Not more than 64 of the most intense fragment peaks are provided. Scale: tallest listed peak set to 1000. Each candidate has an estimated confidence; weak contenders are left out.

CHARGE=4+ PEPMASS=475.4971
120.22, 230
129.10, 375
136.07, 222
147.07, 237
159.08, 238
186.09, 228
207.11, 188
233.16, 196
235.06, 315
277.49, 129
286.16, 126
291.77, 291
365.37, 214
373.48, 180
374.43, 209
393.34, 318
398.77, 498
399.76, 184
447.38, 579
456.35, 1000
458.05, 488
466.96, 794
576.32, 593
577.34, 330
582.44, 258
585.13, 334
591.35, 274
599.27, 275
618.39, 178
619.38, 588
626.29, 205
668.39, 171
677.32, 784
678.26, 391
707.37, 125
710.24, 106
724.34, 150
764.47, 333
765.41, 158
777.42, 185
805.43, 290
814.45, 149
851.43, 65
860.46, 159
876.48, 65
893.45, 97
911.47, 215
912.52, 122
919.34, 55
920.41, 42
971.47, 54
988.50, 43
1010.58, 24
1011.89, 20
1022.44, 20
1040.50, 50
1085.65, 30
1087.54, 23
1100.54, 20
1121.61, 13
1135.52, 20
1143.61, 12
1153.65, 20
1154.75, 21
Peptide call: KGYLHFLEPHTSGWAR
Assignment confidence: near certain
Could also be: nothing close
Monoisotopic mass: 1897.9588 Da
Precursor mass error: +0.3 ppm
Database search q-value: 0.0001
From protein: Kinesin-like protein KIF1A (KIF1A, Q12756)
Species: Homo sapiens
Neutral mass: 1897.959 Da
Peak identities: 576.32 -> y5+ | 677.32 -> y6+ | 814.45 -> y7+ | 911.47 -> y8+ | 456.35 -> y8++ | 1040.50 -> y9+ | 1153.65 -> y10+ | 186.09 -> b2+ | 599.27 -> b5+ | 988.50 -> b8+ | 1085.65 -> b9+ | 893.45 -> y8-H2O+ | 1022.44 -> y9-H2O+ | 971.47 -> b8-NH3+ | 120.22 -> F immonium | 136.07 -> Y immonium | 159.08 -> W immonium | 678.26 -> y6+ 13C | 912.52 -> y8+ 13C

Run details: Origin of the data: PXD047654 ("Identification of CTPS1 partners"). Organism of origin: Homo sapiens. The study asks which proteins associate with the CTP synthetase CTPS1. GFP-tagged CTPS1 or GFP alone was stably expressed in CTPS1-knockout HEK293T cells and pulled down with anti-GFP beads for interactor identification by LC-MS/MS, with four independent samples per bait. Experimental condition: strain: HEK293T; material: cells; extract: GFP-Trap immunoprecipitate, on-bead tryptic digest. The peptides result from digestion with trypsin. Fragmentation was carried out by HCD, with Orbitrap Fusion as the instrument. Fragments were measured at unit resolution, so match them within 0.5 m/z.